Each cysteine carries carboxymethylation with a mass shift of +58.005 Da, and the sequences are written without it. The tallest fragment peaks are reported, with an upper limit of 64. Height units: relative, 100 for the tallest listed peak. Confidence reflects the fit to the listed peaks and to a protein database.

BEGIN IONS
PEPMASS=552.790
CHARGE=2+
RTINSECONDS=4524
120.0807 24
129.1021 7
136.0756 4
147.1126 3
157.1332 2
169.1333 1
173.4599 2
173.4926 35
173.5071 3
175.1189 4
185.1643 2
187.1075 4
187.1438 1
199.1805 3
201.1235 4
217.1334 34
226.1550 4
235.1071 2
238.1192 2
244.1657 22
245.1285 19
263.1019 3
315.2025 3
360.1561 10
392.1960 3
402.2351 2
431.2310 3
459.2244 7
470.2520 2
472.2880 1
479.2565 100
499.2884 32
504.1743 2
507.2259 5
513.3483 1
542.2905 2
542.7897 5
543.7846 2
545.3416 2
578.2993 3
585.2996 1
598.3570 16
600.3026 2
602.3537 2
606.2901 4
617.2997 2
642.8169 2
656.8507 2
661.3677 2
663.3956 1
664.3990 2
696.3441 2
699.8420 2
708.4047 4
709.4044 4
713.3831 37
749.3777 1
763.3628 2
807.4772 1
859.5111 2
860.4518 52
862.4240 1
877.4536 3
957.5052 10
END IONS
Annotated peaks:
mz,ion
147.1126,y1 +K
244.1657,y2 +P
315.2025,y3 +A
402.2351,y4 +S
499.2884,y5 +P
598.3570,y6 +V
713.3831,y7 +D
860.4518,y8 +F
957.5052,y9 +P
479.2565,y9^2+
245.1285,b2 +FP
392.1960,b3 +F
507.2259,b4 +D
606.2901,b5 +V
129.1021,y1-H2O
226.1550,y2-H2O
470.2520,y9-H2O^2+
217.1334,a2
578.2993,a5
543.7846,precursor-H2O^2+
235.1071,int(FD-CO)
263.1019,int(FD)
360.1561,int(PFD)
459.2244,int(PFDV)
120.0807,F immonium
Best match: FPFDVPSAPK - 0.99
Modified residues: none | Calculated mass: 1103.5651 Da | Share of listed intensity explained: 77% | Residues the ladder does not order: none

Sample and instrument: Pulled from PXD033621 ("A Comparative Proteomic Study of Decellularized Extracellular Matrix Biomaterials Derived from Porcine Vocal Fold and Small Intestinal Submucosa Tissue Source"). The biological material was derived from Sus scrofa. Sample details: material: vocal fold; treatment: native (not decellularized). Proteins were digested with trypsin. Instrument = Orbitrap Fusion.